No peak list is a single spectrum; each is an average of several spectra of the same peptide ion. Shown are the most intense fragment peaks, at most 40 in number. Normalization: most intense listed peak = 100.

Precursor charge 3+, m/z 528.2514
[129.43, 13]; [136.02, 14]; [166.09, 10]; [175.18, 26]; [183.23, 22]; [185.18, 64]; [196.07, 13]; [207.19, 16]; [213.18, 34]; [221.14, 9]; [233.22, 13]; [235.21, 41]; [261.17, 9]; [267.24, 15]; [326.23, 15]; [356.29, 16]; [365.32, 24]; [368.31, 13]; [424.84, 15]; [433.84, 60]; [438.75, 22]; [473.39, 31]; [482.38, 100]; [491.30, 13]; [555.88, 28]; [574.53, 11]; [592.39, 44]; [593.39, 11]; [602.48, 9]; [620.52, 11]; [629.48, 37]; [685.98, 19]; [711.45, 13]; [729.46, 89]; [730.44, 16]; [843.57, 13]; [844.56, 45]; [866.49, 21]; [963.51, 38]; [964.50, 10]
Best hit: DPIFFPHHTNSDR
Assignment confidence: 99%
Modified residues: none
Calculated mass: 1581.7324 Da
Matched intensity: 70%
Order not fixed by the main ion series: D1-P2, N10-D12
Matched peaks:
* 175.18 = y1
* 185.18 = a2
* 213.18 = b2
* 326.23 = b3
* 356.29 = y6-H2O++
* 424.84 = y7-H2O++
* 433.84 = y7++
* 473.39 = b4
* 482.38 = y8++
* 491.30 = y4
* 555.88 = y9++
* 592.39 = y5
* 593.39 = y5 isotope
* 602.48 = b5-H2O
* 620.52 = b5 or y10-H2O++
* 629.48 = y10++
* 685.98 = y11++
* 711.45 = y6-H2O
* 729.46 = y6
* 730.44 = y6 isotope
* 866.49 = y7
* 963.51 = y8
* 964.50 = y8 isotope

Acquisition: In terms of species, the sample is from Zea mays. Dissociation method: HCD. MS2 resolution: low (0.5 m/z tolerance).